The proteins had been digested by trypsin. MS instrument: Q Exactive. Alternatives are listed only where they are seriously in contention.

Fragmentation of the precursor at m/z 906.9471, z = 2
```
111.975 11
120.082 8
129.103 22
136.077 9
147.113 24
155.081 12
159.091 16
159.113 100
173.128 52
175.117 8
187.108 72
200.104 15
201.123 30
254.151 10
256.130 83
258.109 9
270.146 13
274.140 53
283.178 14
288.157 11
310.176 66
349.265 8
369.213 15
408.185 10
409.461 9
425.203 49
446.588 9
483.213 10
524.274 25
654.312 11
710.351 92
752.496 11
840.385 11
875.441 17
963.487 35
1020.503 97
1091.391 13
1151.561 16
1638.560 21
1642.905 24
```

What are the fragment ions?
147.11 [y1 +K], 310.18 [y2 +Y], 425.20 [y3 +D], 524.27 [y4 +V], 710.35 [y5 +W], 963.49 [y8 +PGV], 1020.50 [y9 +G], 1151.56 [y10 +M], 187.11 [b2 +SV], 274.14 [b3 +S], 129.10 [y1-H2O], 256.13 [b3-H2O], 369.21 [b4-H2O], 159.11 [a2], 155.08 [int GP], 173.13 [int SI-CO], 201.12 [int SI], 254.15 [int PGV], 270.15 [int SIS-H2O], 288.16 [int SIS], 136.08 [Imm-Y], 159.09 [Imm-W]

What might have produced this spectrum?
SVSISSTMGPGVWVDYK (prob. 99%)

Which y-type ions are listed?
y1, y2, y3, y4, y5, y8, y9 and y10.

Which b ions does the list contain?
b2 and b3.

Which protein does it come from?
Large ribosomal subunit protein uL1 (rplA, S6A2T1, Treponema pedis), residues 207 to 223.